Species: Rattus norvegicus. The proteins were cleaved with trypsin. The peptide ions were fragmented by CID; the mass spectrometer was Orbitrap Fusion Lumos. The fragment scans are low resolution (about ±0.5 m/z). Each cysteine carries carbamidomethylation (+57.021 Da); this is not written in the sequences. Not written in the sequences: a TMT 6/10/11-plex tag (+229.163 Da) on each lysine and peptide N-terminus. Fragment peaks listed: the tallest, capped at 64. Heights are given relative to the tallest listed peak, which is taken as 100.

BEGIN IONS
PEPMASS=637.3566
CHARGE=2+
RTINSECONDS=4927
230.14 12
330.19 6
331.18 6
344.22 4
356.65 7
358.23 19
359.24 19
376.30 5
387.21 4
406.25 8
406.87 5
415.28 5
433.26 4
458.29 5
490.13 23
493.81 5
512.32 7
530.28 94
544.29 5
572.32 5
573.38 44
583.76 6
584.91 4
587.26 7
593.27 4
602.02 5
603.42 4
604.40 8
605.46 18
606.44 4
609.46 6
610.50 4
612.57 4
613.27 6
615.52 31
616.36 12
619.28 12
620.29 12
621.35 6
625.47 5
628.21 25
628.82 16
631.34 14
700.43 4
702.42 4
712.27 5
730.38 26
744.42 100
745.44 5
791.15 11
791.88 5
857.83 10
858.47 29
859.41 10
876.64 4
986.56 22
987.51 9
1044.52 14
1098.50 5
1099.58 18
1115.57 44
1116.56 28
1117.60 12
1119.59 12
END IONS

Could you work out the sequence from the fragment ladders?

The precursor m/z of 637.3566 at charge 2+ translates to a neutral mass of 1272.699 Da.

y ladder from the C-terminus, baseline water + proton = 19.018:
y? 544.29: +525.27 = a stretch that the mass alone does not identify
y? 744.42: +200.13 = possibly A + E, or L/I + S, or T + V
y? 987.51: +243.09 = possibly D + Q, or E + N, or G + W, or R + S
From the last y ion up to MH+: 286.20 = G with the terminal +229.16

b ions, from the N-terminus, starting at a proton (1.007):
b? 344.22: +343.21 = tentatively N, or G + G, after taking off the terminal +229.16
b? 415.28: +71.06 = A
b? 530.28: +115.00 = D
b? 631.34: +101.06 = T
b? 730.38: +99.04 = V
b? 858.47: +128.09 = Q
b? 986.56: +128.09 = Q
b? 1099.58: +113.02 = L/I
From the end of the b ladder to the whole peptide (MH+, less water): 156.12 = R

From b 344.22, y 987.51 and the neutral mass: 57.02 = G

The spectrum matches GGADTVQQIR, whose calculated mass is 1272.699 Da. Telling L from I takes more than these masses.

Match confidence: 0.99
Annotated peaks:
544.29 → y4
744.42 → y6
987.51 → y9
344.22 → b2
415.28 → b3
530.28 → b4
631.34 → b5
730.38 → b6
858.47 → b7
986.56 → b8
1099.58 → b9
512.32 → b4-H2O
613.27 → b5-H2O
387.21 → a3
603.42 → a5
702.42 → a6
628.21 → parent-H2O++
745.44 → y6 M+1